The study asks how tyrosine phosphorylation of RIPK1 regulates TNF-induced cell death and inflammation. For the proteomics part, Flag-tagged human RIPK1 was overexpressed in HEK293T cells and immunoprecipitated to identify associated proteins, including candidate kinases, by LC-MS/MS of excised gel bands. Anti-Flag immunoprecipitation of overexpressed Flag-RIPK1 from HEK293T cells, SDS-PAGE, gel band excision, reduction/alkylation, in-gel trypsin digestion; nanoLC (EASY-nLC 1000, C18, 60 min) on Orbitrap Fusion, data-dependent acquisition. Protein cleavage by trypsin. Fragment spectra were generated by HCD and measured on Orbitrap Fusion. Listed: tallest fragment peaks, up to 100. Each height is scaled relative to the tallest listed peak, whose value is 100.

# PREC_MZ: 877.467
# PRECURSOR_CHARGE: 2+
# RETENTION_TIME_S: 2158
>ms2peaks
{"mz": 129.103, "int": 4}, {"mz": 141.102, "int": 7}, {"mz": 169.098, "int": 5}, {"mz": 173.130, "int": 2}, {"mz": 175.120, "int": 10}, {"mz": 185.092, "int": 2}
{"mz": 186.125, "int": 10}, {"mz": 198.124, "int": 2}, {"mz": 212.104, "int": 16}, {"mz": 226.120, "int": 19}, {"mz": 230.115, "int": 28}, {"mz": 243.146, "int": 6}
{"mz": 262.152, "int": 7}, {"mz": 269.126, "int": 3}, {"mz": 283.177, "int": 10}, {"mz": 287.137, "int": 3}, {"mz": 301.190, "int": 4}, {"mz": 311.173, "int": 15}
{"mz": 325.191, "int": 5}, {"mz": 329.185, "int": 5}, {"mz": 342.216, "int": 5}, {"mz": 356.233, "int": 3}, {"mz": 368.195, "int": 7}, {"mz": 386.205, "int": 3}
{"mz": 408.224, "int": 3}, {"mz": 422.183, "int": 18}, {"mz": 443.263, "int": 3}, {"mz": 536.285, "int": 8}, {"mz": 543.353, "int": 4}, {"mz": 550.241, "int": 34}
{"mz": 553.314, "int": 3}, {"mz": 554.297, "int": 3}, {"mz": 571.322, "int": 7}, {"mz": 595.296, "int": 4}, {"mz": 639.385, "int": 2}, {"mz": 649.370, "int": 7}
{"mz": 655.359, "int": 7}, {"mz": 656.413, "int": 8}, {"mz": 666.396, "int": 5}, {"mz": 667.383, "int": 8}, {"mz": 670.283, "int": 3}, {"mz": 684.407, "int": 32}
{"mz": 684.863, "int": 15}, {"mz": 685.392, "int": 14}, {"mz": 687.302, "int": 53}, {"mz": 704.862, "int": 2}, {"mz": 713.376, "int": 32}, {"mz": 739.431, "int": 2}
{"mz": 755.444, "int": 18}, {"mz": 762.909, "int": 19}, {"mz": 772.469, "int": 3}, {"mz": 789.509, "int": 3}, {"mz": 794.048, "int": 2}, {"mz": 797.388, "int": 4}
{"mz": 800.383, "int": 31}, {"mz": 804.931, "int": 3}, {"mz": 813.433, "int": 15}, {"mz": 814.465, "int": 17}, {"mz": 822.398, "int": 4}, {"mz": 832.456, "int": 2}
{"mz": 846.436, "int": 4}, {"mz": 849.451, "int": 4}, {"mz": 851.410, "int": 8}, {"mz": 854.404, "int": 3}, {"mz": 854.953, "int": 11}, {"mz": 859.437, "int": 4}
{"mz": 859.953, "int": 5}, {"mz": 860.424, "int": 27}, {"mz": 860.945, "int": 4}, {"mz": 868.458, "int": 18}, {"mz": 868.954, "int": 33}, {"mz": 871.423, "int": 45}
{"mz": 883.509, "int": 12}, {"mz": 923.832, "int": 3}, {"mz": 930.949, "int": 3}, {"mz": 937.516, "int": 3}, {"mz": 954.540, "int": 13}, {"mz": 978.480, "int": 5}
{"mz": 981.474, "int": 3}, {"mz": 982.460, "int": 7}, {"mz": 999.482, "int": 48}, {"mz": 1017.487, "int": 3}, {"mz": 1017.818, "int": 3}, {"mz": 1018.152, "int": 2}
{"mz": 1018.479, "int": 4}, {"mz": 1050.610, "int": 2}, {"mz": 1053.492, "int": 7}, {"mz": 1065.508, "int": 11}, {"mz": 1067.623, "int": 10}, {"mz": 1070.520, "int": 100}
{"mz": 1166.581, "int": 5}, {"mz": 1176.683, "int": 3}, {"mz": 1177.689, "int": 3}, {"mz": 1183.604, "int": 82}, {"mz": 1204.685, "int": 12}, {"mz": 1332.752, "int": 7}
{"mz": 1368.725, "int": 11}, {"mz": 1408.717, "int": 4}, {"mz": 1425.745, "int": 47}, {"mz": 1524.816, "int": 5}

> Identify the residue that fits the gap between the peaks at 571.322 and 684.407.
Difference 113.085, in line with leucine or isoleucine (L/I) (residue mass 113.084).

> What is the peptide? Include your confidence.
GATVGK[Carbamidomethyl]LAQALHQC[Carbamidomethyl]SR, probability 0.90

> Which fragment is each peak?
| m/z | ion |
|---|---|
| 175.120 | y1 |
| 212.104 | b3-H2O |
| 230.115 | b3 |
| 243.146 | GK[Carbamidomethyl] internal |
| 262.152 | y2 |
| 301.190 | a4 |
| 311.173 | b4-H2O |
| 329.185 | b4 |
| 342.216 | VGK[Carbamidomethyl] internal |
| 356.233 | GK[Carbamidomethyl]L internal |
| 368.195 | b5-H2O |
| 386.205 | b5 |
| 422.183 | y3 |
| 443.263 | TVGK[Carbamidomethyl] internal |
| 550.241 | y4 |
| 553.314 | b6-H2O |
| 554.297 | b6-NH3 |
| 571.322 | b6 |
| 656.413 | a7 |
| 666.396 | b7-H2O |
| 667.383 | b7-NH3 |
| 684.407 | b7 |
| 684.863 | y11++ |
| 687.302 | y5 |
| 704.862 | y12-NH3++ |
| 713.376 | y12++ |
| 755.444 | b8 |
| 762.909 | y13++ |
| 800.383 | y6 |
| 813.433 | y14++ |
| 854.404 | y7-NH3 |
| 868.458 | p-H2O++ |
| 868.954 | p-NH3++ |
| 871.423 | y7 |
| 883.509 | b9 |
| 937.516 | b10-NH3 |
| 954.540 | b10 |
| 981.474 | y8-H2O |
| 982.460 | y8-NH3 |
| 999.482 | y8 |
| 1053.492 | y9-NH3 |
| 1067.623 | b11 |
| 1070.520 | y9 |
| 1166.581 | y10-NH3 |
| 1176.683 | a12 |
| 1177.689 | a12 isotope |
| 1183.604 | y10 |
| 1204.685 | b12 |
| 1332.752 | b13 |
| 1368.725 | y11 |
| 1408.717 | y12-NH3 |
| 1425.745 | y12 |
| 1524.816 | y13 |

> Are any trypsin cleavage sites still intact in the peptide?
Missed cleavages: none.

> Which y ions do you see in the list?
y1, y2, y3, y4, y5, y6, y7, y8, y9, y10, y11, y12, y13 and y14.

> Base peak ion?
That peak, m/z 1070.520, is y9: the last 9 residues (AQALHQCSR), charge 1+.